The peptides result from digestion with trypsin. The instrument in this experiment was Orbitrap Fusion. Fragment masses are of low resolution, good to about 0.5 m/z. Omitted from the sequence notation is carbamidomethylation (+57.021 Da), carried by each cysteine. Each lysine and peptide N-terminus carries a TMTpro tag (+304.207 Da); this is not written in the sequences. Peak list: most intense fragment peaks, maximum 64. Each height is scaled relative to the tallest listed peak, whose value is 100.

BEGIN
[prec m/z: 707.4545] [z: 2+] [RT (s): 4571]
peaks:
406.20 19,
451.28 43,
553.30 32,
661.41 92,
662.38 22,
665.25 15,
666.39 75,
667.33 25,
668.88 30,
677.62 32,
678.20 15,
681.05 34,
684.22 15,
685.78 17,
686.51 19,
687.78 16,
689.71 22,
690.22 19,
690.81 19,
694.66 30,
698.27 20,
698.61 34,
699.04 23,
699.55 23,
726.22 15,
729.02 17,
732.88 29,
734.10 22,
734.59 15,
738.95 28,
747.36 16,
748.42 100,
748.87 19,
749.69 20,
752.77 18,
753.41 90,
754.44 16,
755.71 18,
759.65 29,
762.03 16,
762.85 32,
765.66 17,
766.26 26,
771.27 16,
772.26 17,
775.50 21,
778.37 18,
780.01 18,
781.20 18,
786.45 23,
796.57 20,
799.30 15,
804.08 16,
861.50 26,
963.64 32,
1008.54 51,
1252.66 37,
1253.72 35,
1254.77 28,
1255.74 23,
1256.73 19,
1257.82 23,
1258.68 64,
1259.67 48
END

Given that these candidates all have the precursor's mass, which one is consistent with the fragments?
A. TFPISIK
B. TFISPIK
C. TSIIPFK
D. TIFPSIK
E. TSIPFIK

Answer: B
Per candidate, the matched b and y ions number 6 for A, 10 for B, 4 for C, 6 for D and 4 for E.

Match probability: 98%
Ions assigned:
  406.20 b1
  451.28 y1
  553.30 b2
  661.41 y3
  662.38 y3 M+1
  666.39 b3
  667.33 b3 M+1
  698.61 p-H2O++
  748.42 y4
  753.41 b4
  754.44 b4 M+1
  861.50 y5
  963.64 b6
  1008.54 y6